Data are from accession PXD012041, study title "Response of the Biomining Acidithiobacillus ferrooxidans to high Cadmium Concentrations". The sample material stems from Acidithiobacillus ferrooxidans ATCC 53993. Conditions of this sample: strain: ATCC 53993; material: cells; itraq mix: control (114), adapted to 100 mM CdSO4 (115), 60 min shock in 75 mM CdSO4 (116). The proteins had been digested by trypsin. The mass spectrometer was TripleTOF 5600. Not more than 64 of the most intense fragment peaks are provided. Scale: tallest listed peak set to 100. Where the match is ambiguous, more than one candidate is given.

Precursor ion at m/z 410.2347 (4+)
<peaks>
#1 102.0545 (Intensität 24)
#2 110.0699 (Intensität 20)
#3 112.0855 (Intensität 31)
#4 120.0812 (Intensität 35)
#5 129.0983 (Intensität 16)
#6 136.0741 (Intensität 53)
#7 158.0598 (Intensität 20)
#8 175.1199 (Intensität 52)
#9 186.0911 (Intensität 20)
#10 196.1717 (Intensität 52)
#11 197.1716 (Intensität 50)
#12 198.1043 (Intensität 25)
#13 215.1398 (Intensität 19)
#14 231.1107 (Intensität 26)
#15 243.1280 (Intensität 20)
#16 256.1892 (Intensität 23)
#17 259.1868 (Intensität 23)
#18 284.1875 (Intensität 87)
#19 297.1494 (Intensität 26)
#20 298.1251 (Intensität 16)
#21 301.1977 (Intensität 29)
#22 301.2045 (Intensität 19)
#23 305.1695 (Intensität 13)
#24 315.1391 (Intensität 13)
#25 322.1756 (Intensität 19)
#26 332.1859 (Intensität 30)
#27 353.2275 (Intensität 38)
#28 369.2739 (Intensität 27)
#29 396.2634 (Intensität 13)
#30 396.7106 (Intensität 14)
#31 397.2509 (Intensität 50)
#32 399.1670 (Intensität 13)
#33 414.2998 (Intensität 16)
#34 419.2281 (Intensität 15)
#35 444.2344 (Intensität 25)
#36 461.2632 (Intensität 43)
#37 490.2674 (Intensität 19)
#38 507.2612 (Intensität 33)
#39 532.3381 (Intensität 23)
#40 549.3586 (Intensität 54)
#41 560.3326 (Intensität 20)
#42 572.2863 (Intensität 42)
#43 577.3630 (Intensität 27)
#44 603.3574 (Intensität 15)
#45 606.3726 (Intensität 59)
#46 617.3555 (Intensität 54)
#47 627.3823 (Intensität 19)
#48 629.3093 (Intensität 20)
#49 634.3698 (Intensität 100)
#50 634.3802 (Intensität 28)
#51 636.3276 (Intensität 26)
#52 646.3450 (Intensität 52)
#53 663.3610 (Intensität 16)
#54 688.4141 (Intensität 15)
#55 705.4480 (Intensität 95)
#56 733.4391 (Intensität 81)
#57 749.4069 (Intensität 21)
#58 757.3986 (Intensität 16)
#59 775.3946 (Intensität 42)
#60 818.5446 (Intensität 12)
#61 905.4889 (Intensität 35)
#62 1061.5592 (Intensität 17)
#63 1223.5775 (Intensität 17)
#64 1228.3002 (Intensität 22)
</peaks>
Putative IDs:
* [+144.1021]-RIYGVLEGQFRR (0.99)
PTMs: an iTRAQ 4-plex tag on the N-terminus | Formula: C71[13C]3H120N23[15N]O18 | Share of listed intensity explained: 41% | Backbone bonds with an ion: 8 of 11 | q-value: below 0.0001 | Precursor neutral mass: 1636.910 Da | Order not shown by the fragments: G8-R11
Fragment ions:
mz,ion
705.4480,a5
733.4391,b5
549.3586,a3
617.3555,b4-NH3
136.0741,imm Y
175.1199,y1
646.3450,y5-NH3
461.2632,y3-NH3
775.3946,y6-NH3
120.0812,imm F
905.4889,y7
112.0855,imm R-NH3
332.1859,y5²⁺
634.3802,b4
577.3630,b3
102.0545,imm E
560.3326,b3-NH3
301.2045,b1
663.3610,y5
414.2998,b2
396.7106,y6²⁺